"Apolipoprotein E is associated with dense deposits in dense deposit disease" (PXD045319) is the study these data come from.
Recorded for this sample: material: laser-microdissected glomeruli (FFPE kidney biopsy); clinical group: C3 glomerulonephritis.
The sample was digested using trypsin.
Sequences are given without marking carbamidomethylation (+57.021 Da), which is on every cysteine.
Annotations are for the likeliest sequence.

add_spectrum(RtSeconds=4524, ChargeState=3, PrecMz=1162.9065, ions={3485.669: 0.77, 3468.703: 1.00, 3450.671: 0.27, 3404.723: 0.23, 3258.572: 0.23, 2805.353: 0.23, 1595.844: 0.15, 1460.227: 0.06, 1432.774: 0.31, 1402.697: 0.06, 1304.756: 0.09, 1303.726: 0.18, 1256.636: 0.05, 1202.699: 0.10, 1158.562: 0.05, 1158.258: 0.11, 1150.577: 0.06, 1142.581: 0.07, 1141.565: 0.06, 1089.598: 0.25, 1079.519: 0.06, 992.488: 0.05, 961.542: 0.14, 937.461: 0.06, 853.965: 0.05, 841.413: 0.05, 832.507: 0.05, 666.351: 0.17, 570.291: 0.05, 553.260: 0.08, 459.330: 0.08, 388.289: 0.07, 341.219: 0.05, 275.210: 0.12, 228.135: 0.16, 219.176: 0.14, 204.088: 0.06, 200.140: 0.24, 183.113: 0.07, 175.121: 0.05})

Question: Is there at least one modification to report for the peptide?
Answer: Yes. To report: oxidation on M8.

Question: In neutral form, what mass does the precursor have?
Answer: Result 3485.698 Da; calc: (m/z − 1.00728) × 3.

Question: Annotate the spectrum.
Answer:
- a2, 200.140
- b2, 228.135
- y2, 275.210
- b3, 341.219
- y3, 388.289
- y4, 459.330
- b5-17, 553.260
- b5, 570.291
- b6-17, 666.351
- y7, 832.507
- y8, 961.542
- y16^2, 992.488
- y9, 1089.598
- y19-17^2, 1141.565
- y10, 1202.699
- y11, 1303.726
- y23^2, 1402.697
- y12, 1432.774
- y13, 1595.844

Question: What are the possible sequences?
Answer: QVLDNLTM[Oxidation]EKSDLEMQYETLQEELMALKK, probability 0.85; QVLDNLTMEKSDLEM[Oxidation]QYETLQEELMALKK, probability 0.15
Too few site-determining ions to place the modification firmly.

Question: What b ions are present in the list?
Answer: b2, b3 and b5.

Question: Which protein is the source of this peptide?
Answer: Keratin, type I cytoskeletal 9 (KRT9, P35527), residues 262 to 290.

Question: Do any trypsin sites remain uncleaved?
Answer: Cleavage was missed after K10 and K28, for a total of 2.

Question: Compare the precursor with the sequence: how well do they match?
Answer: The theoretical value, m/z 1162.9066, yields a relative error of -0.1 ppm.